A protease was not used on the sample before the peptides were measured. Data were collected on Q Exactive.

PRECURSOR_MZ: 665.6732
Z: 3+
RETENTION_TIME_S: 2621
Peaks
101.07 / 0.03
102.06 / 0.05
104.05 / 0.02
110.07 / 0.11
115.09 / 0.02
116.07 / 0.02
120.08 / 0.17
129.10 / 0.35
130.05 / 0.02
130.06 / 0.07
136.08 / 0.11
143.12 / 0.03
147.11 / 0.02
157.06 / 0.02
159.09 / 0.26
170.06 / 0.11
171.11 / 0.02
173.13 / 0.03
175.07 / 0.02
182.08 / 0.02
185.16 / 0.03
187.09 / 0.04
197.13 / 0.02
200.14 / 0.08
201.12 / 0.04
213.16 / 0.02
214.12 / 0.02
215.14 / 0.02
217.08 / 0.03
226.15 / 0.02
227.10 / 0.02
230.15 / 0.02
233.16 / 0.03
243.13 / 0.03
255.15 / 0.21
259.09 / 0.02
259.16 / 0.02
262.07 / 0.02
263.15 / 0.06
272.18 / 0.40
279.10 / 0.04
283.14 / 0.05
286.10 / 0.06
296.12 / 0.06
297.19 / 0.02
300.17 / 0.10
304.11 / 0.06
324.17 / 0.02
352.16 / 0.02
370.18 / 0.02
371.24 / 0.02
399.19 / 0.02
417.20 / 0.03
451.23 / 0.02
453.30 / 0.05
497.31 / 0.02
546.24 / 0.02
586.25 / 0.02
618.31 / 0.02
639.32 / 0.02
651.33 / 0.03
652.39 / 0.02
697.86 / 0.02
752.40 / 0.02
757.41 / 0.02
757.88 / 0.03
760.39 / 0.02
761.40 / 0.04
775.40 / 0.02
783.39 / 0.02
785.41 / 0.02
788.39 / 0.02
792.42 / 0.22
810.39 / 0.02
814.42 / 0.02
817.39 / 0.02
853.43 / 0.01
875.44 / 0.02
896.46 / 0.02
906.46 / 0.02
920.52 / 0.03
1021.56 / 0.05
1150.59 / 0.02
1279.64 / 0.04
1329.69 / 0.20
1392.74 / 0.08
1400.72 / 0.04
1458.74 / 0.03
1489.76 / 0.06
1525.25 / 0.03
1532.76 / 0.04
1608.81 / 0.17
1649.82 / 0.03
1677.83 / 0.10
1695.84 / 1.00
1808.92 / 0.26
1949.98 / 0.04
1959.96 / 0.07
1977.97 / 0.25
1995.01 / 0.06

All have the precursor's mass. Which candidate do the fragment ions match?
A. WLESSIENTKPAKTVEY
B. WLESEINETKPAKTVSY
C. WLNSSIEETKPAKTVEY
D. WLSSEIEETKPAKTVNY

Candidate D, WLSSEIEETKPAKTVNY. Count of matched b and y ions: 8 for A, 5 for B, 5 for C and 13 for D.

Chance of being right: 99%
Peak labels: y1 182.08, y2 296.12, y7 792.42, y8 920.52, y9 1021.56, y10 1150.59, y11 1279.64, y12 1392.74, y13^2 761.40, y14 1608.81, y15 1695.84, y16 1808.92, b2 300.17, y2-NH3 279.10, y7-NH3 775.40, y13-H2O^2 752.40, y15-H2O 1677.83, y16-NH3^2 896.46, a2 272.18, parent 1995.01, SS-H2O internal 157.06, LS-CO internal 173.13, SS internal 175.07, LS internal 201.12, VN internal 214.12, EI-CO internal 215.14, SE internal 217.08, KP internal 226.15, TK internal 230.15, EI internal 243.13, EE internal 259.09, SSE-H2O internal 286.10, KPA internal 297.19, SSE internal 304.11, LSSE internal 417.20, PAKTV internal 497.31, Imm-E 102.06, Imm-Y 136.08, Imm-W 159.09